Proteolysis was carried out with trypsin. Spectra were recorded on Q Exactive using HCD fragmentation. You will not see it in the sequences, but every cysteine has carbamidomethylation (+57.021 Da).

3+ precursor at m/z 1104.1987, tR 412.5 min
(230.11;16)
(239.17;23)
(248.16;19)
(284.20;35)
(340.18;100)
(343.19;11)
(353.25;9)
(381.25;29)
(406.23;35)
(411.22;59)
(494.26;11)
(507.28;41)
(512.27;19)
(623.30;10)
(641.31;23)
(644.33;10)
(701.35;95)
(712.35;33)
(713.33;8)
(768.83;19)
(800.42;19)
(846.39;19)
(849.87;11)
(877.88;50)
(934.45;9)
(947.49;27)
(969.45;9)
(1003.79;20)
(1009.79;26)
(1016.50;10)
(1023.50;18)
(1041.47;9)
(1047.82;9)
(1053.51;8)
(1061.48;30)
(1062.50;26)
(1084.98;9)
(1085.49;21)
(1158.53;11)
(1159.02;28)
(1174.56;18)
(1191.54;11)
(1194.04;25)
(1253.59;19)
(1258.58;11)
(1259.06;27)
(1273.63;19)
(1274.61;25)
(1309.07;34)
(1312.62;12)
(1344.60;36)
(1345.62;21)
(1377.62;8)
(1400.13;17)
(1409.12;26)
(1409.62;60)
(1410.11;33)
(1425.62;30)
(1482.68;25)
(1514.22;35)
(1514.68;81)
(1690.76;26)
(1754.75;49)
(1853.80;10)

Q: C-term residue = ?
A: Lysine, i.e. K.

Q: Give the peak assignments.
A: {"248.16": "y2", "406.23": "y4", "507.28": "y5", "644.33": "y6", "701.35": "y7", "800.42": "y8", "947.49": "y9", "1062.50": "y10", "1191.54": "y11", "1425.62": "y13", "1754.75": "y17", "877.88": "y17²⁺", "1853.80": "y18", "1041.47": "y20²⁺", "1084.98": "y21²⁺", "1158.53": "y22²⁺", "1194.04": "y23²⁺", "1258.58": "y24²⁺", "1309.07": "y25²⁺", "1344.60": "y26²⁺", "1409.12": "y27²⁺", "1009.79": "y29³⁺", "284.20": "b3", "381.25": "b4", "768.83": "y14-NH3²⁺", "1690.76": "y17-CH4SO", "1400.13": "y27-H2O²⁺", "353.25": "a4", "340.18": "int PIE", "411.22": "int PIEA", "512.27": "int PIEAT", "641.31": "int PIEATE", "1085.49": "y21²⁺ isotope", "1409.62": "y27²⁺ isotope"}

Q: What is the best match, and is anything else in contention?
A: GLLPIEATEAFSDLVGGSQSM[Oxidation]EDFVGHTSATK
Conf.: high, 99%